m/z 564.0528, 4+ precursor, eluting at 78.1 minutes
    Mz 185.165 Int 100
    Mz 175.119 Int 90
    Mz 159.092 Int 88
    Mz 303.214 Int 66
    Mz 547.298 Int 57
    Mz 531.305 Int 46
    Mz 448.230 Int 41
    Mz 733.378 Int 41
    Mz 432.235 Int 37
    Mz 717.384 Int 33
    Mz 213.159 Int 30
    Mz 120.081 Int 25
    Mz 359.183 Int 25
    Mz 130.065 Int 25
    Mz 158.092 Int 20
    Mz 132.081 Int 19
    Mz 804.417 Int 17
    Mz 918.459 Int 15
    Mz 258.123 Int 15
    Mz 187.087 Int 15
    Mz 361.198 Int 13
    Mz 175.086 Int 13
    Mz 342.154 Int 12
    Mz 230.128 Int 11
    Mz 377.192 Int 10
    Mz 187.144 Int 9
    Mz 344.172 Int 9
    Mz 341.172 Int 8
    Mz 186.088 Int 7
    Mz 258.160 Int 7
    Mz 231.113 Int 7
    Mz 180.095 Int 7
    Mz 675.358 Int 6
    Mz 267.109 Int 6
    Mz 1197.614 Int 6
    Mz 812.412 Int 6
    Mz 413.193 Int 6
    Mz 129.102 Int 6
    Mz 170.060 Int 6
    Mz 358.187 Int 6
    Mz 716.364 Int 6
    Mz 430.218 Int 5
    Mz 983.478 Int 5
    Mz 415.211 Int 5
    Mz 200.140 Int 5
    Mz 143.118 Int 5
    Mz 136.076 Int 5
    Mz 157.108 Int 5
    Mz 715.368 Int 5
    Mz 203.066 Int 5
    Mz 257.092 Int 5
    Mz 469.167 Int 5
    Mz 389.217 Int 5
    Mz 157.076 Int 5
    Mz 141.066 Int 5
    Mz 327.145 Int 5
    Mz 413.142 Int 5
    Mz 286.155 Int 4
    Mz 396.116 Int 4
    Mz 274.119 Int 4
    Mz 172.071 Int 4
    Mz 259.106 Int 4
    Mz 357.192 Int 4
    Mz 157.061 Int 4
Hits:
* QFLQAGANIITLGNHAWDKR 90%
Modifications: none; Chemical formula: C101H157N31O28; Monoisotopic mass: 2252.1814 Da; Precursor error: +0.3 ppm; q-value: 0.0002; Protein: YmdB-like family protein (BG04_1034, A0A0B6AEQ0); Residues: 54-73; Organism: Priestia megaterium; Order not fixed by the main ion series: Q1-L3, Q4-A7, N8-I10, T11-L12, G13-N14, A16-D18
Fragment annotation: y(1) (175.119) | imm(W) (159.092) | y(2) (303.214) | imm(F) (120.081) | y(1)-NH3 (158.092) | b(2)-H2O (258.123) | y(5) (675.358) | y(10) (1197.614) | y(6) (812.412) | b(7) (716.364) | y(8) (983.478) | y(1)-H2O (157.108) | b(3) (389.217) | b(2)-NH3 (259.106)

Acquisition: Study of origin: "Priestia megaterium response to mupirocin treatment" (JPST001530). The sample was sourced from Priestia megaterium NBRC 15308 = ATCC 14581. The study examines the expression of two isoleucyl-tRNA synthetase genes (ileS1, constitutive; ileS2, stress-induced and conferring mupirocin resistance) in Priestia megaterium. Cells were grown under control conditions and with mupirocin, and their proteomes were analysed. Digested with trypsin. The instrument in this experiment was Q Exactive.